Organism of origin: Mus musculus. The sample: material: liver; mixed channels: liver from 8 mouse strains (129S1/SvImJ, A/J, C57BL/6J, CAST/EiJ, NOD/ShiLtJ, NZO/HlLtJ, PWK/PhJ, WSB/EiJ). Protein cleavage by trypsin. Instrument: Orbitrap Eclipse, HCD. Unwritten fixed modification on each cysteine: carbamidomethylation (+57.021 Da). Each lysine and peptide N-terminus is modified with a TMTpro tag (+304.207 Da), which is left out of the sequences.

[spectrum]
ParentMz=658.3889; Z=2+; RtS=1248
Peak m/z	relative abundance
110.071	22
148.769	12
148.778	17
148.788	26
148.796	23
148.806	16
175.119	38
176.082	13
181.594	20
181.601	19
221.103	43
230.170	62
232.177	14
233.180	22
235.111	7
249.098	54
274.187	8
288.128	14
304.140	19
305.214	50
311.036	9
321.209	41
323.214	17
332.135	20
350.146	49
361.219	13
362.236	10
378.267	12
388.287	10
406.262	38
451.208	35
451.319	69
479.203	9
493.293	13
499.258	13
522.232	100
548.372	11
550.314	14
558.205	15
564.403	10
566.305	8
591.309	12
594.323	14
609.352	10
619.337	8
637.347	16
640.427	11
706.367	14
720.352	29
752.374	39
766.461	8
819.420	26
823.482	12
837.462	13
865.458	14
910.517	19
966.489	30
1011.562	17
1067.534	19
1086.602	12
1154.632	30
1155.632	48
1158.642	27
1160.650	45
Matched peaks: 451.319 y1, 305.214 intact tag, 752.374 b5, 406.262 b1, 910.517 y6, 637.347 b4, 550.314 b3, 865.458 b6, 837.462 a6, 493.293 b2, 378.267 a1, 823.482 y5, 609.352 a4, 564.403 y2, 766.461 y4, 619.337 b4-H2O
Candidate: TSGSS(+27.99)IK
Estimated confidence: 90%
PTMs: formylation on S5; Molecular formula: C44[13C]14H100N10[15N]4O19; Matched intensity: 23%; Cleavages seen: 6 of 6; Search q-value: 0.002; Protein's organism: Mus musculus; Order taken from the database: none